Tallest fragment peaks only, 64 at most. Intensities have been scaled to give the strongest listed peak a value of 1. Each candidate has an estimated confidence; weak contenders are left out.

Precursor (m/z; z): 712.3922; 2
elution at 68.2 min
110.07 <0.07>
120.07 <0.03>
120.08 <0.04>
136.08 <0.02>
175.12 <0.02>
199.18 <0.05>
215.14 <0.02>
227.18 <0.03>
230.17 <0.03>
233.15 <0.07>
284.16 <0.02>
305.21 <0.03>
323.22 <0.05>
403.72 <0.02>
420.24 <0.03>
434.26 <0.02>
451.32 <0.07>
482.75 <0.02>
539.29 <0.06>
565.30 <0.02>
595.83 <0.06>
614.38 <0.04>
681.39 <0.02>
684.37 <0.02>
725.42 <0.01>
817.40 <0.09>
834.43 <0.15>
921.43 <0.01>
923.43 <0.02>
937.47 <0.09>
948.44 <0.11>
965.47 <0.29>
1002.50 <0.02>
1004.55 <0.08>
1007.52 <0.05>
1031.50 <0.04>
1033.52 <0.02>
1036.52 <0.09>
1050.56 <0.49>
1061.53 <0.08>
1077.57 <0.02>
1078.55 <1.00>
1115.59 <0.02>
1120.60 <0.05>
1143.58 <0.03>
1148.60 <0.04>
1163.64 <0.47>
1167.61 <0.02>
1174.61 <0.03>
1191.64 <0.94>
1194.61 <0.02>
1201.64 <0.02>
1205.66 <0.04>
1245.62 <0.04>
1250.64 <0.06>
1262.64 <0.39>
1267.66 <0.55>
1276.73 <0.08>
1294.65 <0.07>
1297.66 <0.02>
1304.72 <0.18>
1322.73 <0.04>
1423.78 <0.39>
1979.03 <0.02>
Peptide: [+304.2071]-DREEMLIIT, high, 99%
Mods: a TMTpro tag on the N-terminus | Calculated monoisotopic mass: 1422.7713 Da | Matched intensity: 67% | From protein: Intraflagellar transport protein 22 homolog (Ift22, Q5FVJ7) | Protein positions: 177-185 | Residues the ladder does not order: R2-E4
Fragment annotation: y1 = 120.07 | y2 = 233.15 | y8 = 1004.55 | b1 = 420.24 | b4 = 834.43 | b5 = 965.47 | b6 = 1078.55 | b7 = 1191.64 | b8 = 1304.72 | y2-H2O = 215.14 | b4-NH3 = 817.40 | b5-NH3 = 948.44 | b6-NH3 = 1061.53 | b7-NH3 = 1174.61 | a5 = 937.47 | a6 = 1050.56 | a7 = 1163.64 | a8 = 1276.73 | prec = 1423.78 | int LI-CO = 199.18 | int LI = 227.18 | tag ion = 305.21

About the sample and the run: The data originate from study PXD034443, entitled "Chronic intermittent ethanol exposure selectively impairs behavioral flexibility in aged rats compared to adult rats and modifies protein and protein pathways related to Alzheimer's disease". The material is from Rattus norvegicus. Sample conditions: material: hippocampus; time: young adult (8 weeks old at start); tmt mix: ethanol gavage and water gavage rats; fraction: 13. Digestion was done with trypsin. These spectra were measured on Q Exactive HF.